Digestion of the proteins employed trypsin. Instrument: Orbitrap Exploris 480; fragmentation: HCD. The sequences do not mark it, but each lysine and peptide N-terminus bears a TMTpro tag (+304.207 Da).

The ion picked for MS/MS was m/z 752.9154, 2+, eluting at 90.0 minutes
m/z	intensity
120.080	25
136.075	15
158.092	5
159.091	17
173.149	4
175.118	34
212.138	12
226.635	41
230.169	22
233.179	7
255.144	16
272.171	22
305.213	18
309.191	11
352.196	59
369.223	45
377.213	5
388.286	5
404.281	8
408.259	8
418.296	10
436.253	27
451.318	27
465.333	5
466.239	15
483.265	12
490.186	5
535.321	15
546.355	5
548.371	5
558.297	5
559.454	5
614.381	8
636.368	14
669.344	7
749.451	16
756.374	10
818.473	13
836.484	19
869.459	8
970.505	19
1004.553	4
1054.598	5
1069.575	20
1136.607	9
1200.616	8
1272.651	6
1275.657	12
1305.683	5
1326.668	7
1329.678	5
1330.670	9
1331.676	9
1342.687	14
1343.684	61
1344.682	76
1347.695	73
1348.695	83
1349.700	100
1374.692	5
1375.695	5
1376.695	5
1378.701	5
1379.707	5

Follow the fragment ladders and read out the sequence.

The 2+ precursor ion, m/z 752.9154, has neutral mass 1503.816 Da.

Series: y; read from: C-terminus; start: water plus a proton (19.018):
y1 175.118: +156.100 = R
y2 272.171: +97.053 = P
y3 369.223: +97.052 = P
y4 483.265: +114.042 = N
y5 669.344: +186.079 = W
y6 756.374: +87.030 = S
y7 869.459: +113.085 = L/I
y8 970.505: +101.046 = T
y9 1069.575: +99.070 = V
Gap from the last y ion to MH+: 435.25 = M with the terminal +304.21

b fragments, read from the N-terminus, starting with one proton (1.007):
b1 436.253: +435.246 = M with the terminal +304.21
b2 535.321: +99.068 = V
b3 636.368: +101.047 = T
b4 749.451: +113.083 = L/I
b5 836.484: +87.033 = S
b7 1136.607: +300.123 = perhaps H + Y, or N + W (order unknown)
Remainder from the last b ion to MH+ minus water: 350.21 = a stretch of undetermined residues

The spectrum matches MVTLSWNPPR, whose calculated mass is 1503.819 Da. The masses do not tell L from I, so that choice is not read from the ladders.

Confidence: secure, 99%
What each peak is: 158.092 = y1-NH3 | 159.091 = immonium W | 175.118 = y1 | 255.144 = y2-NH3 | 272.171 = y2 | 305.213 = tag ion | 352.196 = y3-NH3 | 369.223 = y3 | 408.259 = a1 | 436.253 = b1 | 466.239 = y4-NH3 | 483.265 = y4 | 535.321 = b2 | 636.368 = b3 | 669.344 = y5 | 749.451 = b4 | 756.374 = y6 | 818.473 = b5-H2O | 836.484 = b5 | 869.459 = y7 | 970.505 = y8 | 1004.553 = b6-H2O | 1069.575 = y9 | 1136.607 = b7